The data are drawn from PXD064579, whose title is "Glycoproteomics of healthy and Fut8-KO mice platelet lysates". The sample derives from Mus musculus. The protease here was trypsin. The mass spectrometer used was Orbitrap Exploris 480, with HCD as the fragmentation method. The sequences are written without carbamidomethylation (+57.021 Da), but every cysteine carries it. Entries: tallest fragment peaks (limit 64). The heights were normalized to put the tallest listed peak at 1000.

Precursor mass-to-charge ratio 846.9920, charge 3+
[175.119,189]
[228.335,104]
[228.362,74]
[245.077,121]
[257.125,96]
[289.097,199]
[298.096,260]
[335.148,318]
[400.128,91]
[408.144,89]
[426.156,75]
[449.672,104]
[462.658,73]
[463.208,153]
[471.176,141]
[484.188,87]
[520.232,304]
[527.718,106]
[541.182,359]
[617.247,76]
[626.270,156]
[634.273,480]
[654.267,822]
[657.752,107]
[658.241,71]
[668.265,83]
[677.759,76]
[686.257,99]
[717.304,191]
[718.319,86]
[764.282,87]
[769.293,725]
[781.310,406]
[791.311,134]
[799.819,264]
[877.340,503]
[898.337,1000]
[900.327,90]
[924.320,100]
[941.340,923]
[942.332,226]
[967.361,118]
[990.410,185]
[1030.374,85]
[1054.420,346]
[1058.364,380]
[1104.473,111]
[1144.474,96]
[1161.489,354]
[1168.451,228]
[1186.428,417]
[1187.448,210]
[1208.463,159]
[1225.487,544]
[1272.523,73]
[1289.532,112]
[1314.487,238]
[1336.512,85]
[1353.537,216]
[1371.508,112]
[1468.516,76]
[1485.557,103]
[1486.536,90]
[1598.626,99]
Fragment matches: y1+ 175.119; int(DE) 245.077; int(QQ) 257.125; int(CQ) 289.097; b2+ 298.096; y2+ 335.148; b3-H2O+ 408.144; b3+ 426.156; b7++ 449.672; y7-NH3++ 462.658; y3+ 463.208; y7++ 471.176; y4+ 520.232; y8++ 527.718; b4+ 541.182; y5-NH3+ 617.247; a5+ 626.270; y5+ 634.273; b5+ 654.267; b10++ 657.752; b11++ 686.257; y6-NH3+ 764.282; b6+ 769.293; y6+ 781.310; b13-NH3++ 791.311; b13++ 799.819; y7-CH4SO+ 877.340; b7+ 898.337; y7-NH3+ 924.320; y7+ 941.340; b17-NH3++ 1030.374; y8+ 1054.420; b8+ 1058.364; y9-CH4SO+ 1104.473; y10-CH4SO+ 1161.489; b9+ 1186.428; y10-NH3+ 1208.463; y10+ 1225.487; b10+ 1314.487; y11-NH3+ 1336.512; y11+ 1353.537; b11+ 1371.508; b12-NH3+ 1468.516; b12+ 1485.557; b13+ 1598.626
Proposed peptide: HCQDIDECQQGNLCM[+15.9949]NGQCR - almost certain
Chemical formula: C94H151N35O38S5
Precursor error: -0.8 ppm
Cleavages seen: 18 of 19
Organism: Mus musculus
Observed mass: 2537.954 Da
Order not fixed by the main ion series: H1-C2